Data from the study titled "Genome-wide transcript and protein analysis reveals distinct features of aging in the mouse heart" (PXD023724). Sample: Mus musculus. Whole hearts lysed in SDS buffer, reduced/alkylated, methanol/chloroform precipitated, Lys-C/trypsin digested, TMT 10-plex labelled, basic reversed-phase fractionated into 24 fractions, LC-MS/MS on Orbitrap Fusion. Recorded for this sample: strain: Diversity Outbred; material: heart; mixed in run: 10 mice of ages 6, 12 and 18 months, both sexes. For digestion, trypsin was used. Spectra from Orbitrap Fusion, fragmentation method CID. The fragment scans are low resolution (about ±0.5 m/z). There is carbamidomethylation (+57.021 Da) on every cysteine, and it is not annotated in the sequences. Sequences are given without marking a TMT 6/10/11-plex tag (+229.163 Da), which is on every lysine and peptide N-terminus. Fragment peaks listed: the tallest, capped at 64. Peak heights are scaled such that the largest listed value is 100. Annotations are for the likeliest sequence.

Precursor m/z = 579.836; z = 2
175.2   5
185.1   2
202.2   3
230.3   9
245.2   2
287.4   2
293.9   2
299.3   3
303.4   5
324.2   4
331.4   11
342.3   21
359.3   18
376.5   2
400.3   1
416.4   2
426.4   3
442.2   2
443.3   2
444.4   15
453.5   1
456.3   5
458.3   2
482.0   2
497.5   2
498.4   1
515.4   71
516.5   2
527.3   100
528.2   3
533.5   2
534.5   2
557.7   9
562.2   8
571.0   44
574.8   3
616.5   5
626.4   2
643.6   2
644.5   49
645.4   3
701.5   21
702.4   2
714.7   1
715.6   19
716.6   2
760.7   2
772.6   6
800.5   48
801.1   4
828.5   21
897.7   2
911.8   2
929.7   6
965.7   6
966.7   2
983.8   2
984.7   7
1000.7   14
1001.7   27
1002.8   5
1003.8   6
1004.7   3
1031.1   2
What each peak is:
m/z 515.4: y5
m/z 644.5: y6 or b4
m/z 800.5: b6
m/z 571.0: p-H2O++
m/z 342.3: y3-NH3
m/z 828.5: y8
m/z 701.5: b5
m/z 715.6: y7
m/z 359.3: y3
m/z 444.4: b2
m/z 331.4: b1
m/z 984.7: b8
m/z 772.6: a6
m/z 175.2: y1
m/z 616.5: a4
m/z 303.4: a1
m/z 426.4: b2-H2O
m/z 716.6: y7 isotope
m/z 416.4: a2
m/z 702.4: b5 isotope
m/z 516.5: y5 isotope
Proposed peptide: TLAEGVPSR, probability 99%
Chemical formula: C47[13C]4H88N13[15N]O16
Calculated monoisotopic mass: 1157.6607 Da
Bond coverage: 6 of 8
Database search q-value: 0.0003